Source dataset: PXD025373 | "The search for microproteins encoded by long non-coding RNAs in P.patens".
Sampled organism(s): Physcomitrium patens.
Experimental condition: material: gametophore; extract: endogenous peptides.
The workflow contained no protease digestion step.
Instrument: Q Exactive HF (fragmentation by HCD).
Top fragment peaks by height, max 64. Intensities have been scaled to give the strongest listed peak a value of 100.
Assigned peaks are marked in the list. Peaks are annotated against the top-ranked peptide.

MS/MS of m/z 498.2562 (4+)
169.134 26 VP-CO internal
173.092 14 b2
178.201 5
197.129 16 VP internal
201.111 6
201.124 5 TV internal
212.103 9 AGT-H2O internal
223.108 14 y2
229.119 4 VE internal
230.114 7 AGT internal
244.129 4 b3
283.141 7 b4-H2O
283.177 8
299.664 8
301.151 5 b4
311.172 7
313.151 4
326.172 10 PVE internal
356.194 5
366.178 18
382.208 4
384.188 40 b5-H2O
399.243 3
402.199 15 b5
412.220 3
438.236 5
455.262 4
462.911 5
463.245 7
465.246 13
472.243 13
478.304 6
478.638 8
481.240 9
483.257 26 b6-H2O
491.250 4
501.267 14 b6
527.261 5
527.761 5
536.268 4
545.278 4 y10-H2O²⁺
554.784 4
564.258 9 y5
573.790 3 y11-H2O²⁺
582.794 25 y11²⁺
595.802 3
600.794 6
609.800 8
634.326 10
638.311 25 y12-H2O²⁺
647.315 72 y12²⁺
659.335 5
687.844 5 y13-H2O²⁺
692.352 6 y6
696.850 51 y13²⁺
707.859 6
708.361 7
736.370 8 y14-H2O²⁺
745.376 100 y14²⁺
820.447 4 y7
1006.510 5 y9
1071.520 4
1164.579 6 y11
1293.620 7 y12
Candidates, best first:
- TAAGTVPVEGTGEKKHGFFG: firm, 99%
Molecular formula: C89H136N24O28 | Calculated monoisotopic mass: 1988.9956 Da | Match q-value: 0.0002 | Protein: Dehydrin (LOC112290692, A0A7I4AP25) | Residues: 130-149 | Precursor neutral mass: 1988.996 Da